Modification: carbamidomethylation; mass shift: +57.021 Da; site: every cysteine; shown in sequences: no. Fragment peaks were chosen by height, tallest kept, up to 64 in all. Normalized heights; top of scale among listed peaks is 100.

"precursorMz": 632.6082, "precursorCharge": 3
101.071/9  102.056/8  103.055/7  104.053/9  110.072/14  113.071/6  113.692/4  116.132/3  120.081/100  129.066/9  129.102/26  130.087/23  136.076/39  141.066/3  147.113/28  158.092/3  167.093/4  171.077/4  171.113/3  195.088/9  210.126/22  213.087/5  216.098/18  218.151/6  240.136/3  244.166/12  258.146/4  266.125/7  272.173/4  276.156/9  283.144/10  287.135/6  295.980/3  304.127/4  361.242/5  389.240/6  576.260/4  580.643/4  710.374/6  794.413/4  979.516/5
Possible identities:
1. FYGHAM[Oxidation]QGM[Oxidation]MGTYLEK, 35%
2. FYGHAM[Oxidation]QGMM[Oxidation]GTYLEK, 30%
3. FYGHAMQGM[Oxidation]M[Oxidation]GTYLEK, 25%
These differ only in where the modification sits.
Protein: Polyhydroxyalkanoate synthesis repressor PhaR (phaR, Q0KBP6); Taxon: Cupriavidus necator; Observed mass: 1894.803 Da
Ion assignments (top candidate):
101.071: Q immonium
102.056: E immonium
104.053: M immonium
110.072: H immonium
120.081: F immonium
129.102: y1-H2O
130.087: y1-NH3
136.076: Y immonium
147.113: y1
167.093: int(GH-CO)
195.088: int(GH)
258.146: y2-H2O
266.125: int(GHA)
276.156: y2
283.144: a2
389.240: y3
576.260: b5
710.374: y6

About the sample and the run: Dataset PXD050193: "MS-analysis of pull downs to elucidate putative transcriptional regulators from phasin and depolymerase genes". Sample: Cupriavidus necator H16. Conditions of this sample: strain: Re2058/pCB113 (derived from H16); material: promoter pull-down eluate from crude protein extract; medium: mineral salts medium with canola oil and urea; treatment: promoter DNA pull-down. The enzyme used for digestion was trypsin. Tandem mass spectra were obtained on Q Exactive HF. These are deconvoluted peaks, so an ion of higher charge, the precursor included, can appear at its 1+ m/z.